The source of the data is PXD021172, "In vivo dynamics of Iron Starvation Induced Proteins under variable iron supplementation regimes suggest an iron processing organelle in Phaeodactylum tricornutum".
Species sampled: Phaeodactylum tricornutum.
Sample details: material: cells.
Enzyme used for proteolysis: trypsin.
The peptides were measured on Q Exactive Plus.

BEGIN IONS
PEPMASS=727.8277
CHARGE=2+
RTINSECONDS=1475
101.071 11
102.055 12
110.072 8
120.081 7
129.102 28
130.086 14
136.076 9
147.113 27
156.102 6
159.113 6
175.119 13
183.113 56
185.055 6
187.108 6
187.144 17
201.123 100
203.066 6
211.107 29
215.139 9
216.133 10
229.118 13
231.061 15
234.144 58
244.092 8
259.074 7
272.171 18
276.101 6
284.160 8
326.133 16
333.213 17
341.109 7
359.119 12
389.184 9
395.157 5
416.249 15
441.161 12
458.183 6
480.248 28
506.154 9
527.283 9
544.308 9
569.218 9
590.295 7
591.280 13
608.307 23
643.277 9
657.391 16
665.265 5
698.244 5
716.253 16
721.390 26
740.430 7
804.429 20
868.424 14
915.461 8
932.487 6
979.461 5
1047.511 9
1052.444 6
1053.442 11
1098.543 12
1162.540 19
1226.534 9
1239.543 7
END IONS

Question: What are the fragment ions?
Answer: y1 +K (147.11), y2 +S (234.14), y3 +V (333.21), y4 +M[+15.9949] (480.25), y5 +Q (608.31), y6 +L (721.39), y7 +M[+15.9949] (868.42), y10 +DDQ (1226.53), b2 +EV (229.12), y1-18 (129.10), y1-17 (130.09), y2-18 (216.13), y4-64 (416.25), y5-64 (544.31), y5-18 (590.30), y5-17 (591.28), y6-64 (657.39), y7-64 (804.43), y8-64 (932.49), y8-17 (979.46), y9-64 (1047.51), y10-64 (1162.54), b2-18 (211.11), b3-18 (326.13), b4-18 (441.16), b5-18 (569.22), b6-18 (716.25), a1 (102.06), a2 (201.12), int VS-28 (159.11), int VS (187.11), int DD-28 (203.07), int DD (231.06), int DQ (244.09), int QM[+15.9949] (276.10), int DDQ (359.12), int QM[+15.9949]L (389.18), int DDQM[+15.9949] (506.15), imm. Q (101.07)

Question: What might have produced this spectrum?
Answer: EVDDQM[+15.9949]LQM[+15.9949]VSK - 99%

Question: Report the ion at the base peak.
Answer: m/z 201.123 is identified as a2, representing the first 2 residues (EV), charge 1+, minus CO.

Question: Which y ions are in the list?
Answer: y1, y2, y3, y4, y5, y6, y7 and y10.

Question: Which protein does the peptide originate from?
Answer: Tubulin beta chain (PTTT1_LOCUS7008, A0A8J9X3H8), residues 303 to 314 (other genes whose proteins hold it: 1).